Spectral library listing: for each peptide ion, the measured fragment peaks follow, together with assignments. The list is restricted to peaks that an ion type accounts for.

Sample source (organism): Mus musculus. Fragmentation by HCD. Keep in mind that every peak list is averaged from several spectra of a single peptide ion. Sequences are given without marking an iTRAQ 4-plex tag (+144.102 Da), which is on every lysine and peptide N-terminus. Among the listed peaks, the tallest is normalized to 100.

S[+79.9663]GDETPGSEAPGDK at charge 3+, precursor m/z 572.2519
102.06	11	imm(E)
145.11	12	whole tag
155.08	11	int(PG)
199.07	8	int(SE-H2O)
217.08	6	int(SE)
224.10	16	int(PGS-H2O)
242.11	8	int(PGS)
280.66	50	y4^2
288.12	4	int(SEA)
291.22	49	y1
312.11	5	b1
343.16	3	int(TPGS)
371.16	10	int(PGSE)
386.18	7	b3-H3PO4
406.24	9	y2
442.19	4	int(PGSEA)
463.26	31	y3
484.16	14	b3
560.32	100	y4
613.20	13	b4
616.27	7	b5-H3PO4
631.35	12	y5
696.24	65	b5-H2O
714.25	11	b5
868.32	8	b7
937.34	10	b8-H2O
How sure: 99%